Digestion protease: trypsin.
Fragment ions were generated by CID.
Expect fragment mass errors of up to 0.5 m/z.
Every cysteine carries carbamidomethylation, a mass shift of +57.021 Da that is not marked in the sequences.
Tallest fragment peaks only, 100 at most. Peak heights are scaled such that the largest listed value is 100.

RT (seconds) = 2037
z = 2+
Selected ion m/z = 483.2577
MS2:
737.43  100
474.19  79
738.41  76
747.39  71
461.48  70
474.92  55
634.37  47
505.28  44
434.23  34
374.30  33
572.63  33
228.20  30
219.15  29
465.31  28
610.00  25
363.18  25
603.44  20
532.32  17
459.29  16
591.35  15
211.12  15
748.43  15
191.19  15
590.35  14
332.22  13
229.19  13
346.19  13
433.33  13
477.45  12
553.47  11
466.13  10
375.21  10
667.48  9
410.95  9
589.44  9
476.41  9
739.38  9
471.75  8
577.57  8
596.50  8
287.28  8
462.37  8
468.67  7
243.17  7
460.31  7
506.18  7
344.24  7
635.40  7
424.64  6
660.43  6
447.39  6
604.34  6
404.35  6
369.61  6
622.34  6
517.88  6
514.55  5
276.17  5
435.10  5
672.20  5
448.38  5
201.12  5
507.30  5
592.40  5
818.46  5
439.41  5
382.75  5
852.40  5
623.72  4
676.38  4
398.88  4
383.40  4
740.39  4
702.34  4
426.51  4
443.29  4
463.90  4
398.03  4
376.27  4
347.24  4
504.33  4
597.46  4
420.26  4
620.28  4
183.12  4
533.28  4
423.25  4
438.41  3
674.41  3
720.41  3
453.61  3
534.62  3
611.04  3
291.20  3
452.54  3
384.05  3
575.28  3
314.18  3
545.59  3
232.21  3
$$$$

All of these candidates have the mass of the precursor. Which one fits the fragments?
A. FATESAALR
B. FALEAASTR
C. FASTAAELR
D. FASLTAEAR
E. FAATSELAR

Select B (FALEAASTR). Count the b and y ions that match: 4 for A, 13 for B, 5 for C, 8 for D and 7 for E.

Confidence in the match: 0.99
Identified fragments: [(191.19, "a(2)"), (201.12, "b(2)-H2O"), (219.15, "b(2)"), (276.17, "y(2)"), (314.18, "b(3)-H2O"), (332.22, "b(3)"), (346.19, "y(3)-NH3"), (363.18, "y(3)"), (374.30, "y(7) 2+"), (434.23, "y(4)"), (435.10, "y(4) isotope"), (443.29, "b(4)-H2O"), (474.19, "precursor-H2O 2+"), (505.28, "y(5)"), (506.18, "y(5) isotope"), (532.32, "b(5)"), (533.28, "b(5) isotope"), (603.44, "b(6)"), (604.34, "b(6) isotope"), (634.37, "y(6)"), (635.40, "y(6) isotope"), (747.39, "y(7)"), (748.43, "y(7) isotope"), (818.46, "y(8)")]